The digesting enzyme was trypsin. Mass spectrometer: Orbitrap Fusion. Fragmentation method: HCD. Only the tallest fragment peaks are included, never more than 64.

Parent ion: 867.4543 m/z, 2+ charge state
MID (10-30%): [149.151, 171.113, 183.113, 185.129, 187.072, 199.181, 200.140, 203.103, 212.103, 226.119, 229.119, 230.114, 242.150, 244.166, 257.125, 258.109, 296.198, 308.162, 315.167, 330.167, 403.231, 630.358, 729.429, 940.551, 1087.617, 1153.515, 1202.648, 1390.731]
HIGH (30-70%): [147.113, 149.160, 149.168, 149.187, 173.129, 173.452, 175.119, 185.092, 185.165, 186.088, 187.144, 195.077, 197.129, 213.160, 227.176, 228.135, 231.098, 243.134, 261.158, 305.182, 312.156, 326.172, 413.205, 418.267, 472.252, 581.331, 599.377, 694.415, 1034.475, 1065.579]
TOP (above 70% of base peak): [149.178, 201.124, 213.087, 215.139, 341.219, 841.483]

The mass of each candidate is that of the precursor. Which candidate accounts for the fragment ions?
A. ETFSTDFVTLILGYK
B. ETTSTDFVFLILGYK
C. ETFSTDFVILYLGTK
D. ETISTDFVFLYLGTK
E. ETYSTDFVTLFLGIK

Candidate D.

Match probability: 99%
Assigned peaks:
m/z 147.113: y1
m/z 203.103: a2
m/z 213.087: b2-H2O
m/z 231.098: b2
m/z 305.182: y3
m/z 326.172: b3-H2O
m/z 413.205: b4-H2O
m/z 418.267: y4
m/z 581.331: y5
m/z 694.415: y6
m/z 841.483: y7
m/z 940.551: y8
m/z 1087.617: y9
m/z 1202.648: y10
m/z 1390.731: y12